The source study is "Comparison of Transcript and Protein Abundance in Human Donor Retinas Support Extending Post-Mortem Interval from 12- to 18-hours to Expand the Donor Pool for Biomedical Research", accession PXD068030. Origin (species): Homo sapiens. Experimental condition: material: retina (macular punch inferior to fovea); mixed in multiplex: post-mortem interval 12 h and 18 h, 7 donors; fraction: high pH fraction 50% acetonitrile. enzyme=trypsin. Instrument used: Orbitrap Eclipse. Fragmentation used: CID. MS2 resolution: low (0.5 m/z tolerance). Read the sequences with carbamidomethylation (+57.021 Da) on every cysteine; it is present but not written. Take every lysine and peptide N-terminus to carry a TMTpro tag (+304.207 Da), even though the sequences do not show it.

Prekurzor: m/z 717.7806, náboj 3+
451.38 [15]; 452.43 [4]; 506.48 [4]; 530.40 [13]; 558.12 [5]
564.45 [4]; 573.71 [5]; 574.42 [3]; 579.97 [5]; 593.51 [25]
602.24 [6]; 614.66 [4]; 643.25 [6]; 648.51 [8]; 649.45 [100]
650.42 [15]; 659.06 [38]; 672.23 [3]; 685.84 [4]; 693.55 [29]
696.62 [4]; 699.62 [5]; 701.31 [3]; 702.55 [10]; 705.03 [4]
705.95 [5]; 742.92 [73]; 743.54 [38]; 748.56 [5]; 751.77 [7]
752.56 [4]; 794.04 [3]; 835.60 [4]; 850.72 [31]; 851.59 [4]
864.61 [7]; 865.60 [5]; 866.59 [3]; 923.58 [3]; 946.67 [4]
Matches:
- STLLNILSGLSVPTK, 90%
PTMs: only the fixed ones; Molecular formula: C85[13C]14H173N19[15N]4O28; Mass error: +1.3 ppm; Matched intensity: 70%; Bonds covered: 6 of 14; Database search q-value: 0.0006; Protein match: ABC-type organic anion transporter ABCA8 (ABCA8, O94911); Protein positions: 523-537; Protein's organism: Homo sapiens; Measured neutral mass: 2150.320 Da
Identified fragments: y1 451.38, y1 13C 452.43, b7^2 530.40, b9-H2O^2 593.51, y3 649.45, y3 13C 650.42, b10^2 659.06, b11-H2O^2 693.55, b11^2 702.55, b12-H2O^2 742.92, y4 748.56, y5 835.60, b14^2 850.72, b6 946.67